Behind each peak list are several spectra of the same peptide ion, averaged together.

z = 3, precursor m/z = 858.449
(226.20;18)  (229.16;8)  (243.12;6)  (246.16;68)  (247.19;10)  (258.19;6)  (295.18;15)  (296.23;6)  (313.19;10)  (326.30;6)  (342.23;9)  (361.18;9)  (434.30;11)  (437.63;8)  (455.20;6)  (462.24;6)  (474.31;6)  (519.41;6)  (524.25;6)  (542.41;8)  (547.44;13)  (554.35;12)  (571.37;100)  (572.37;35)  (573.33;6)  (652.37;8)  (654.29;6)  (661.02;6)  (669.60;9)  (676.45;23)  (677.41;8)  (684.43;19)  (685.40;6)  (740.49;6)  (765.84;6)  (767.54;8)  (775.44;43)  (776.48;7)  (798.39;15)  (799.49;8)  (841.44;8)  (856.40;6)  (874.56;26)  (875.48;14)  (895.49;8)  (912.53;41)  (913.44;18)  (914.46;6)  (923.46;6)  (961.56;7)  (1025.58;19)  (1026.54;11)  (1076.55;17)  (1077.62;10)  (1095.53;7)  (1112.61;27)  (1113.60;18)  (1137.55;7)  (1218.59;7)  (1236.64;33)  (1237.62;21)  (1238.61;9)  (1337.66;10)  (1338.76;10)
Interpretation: KGEIL[Label:13C(6)]EVVSDC[Carbamidomethyl]PQSINNIPLDAR
Estimated confidence: secure
PTMs: a heavy SILAC label on L5 and carbamidomethylation on C11; Chemical formula: C103[13C]6H183N31O38S; Monoisotopic mass: 2572.3262 Da; Share of listed intensity explained: 78%; Organism: Escherichia coli; Residues the ladder does not order: K1-L5, P12-Q13, A22-R23
Annotated peaks:
mz,ion
229.16,y2-NH3
246.16,y2
361.18,y3
474.31,y4
519.41,a5
547.44,b5
554.35,y5-NH3
571.37,y5
572.37,y5 iso1
669.60,y12++
676.45,b6
677.41,b6 iso1
684.43,y6
685.40,y6 iso1
740.49,y13-H2O++
775.44,b7
776.48,b7 iso1
798.39,y7
799.49,y7 iso1
841.44,y15-H2O++
874.56,b8
875.48,b8 iso1
895.49,y8-NH3
912.53,y8
913.44,y8 iso1
961.56,b9
1025.58,y9
1026.54,y9 iso1
1076.55,b10
1077.62,b10 iso1
1095.53,y10-NH3
1112.61,y10
1113.60,y10 iso1
1218.59,b11-H2O
1236.64,b11
1237.62,b11 iso1
1337.66,y12
1338.76,y12 iso1

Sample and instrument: The sample was sourced from Escherichia coli. Acquired with HCD fragmentation. Expect fragment mass errors of up to 0.5 m/z.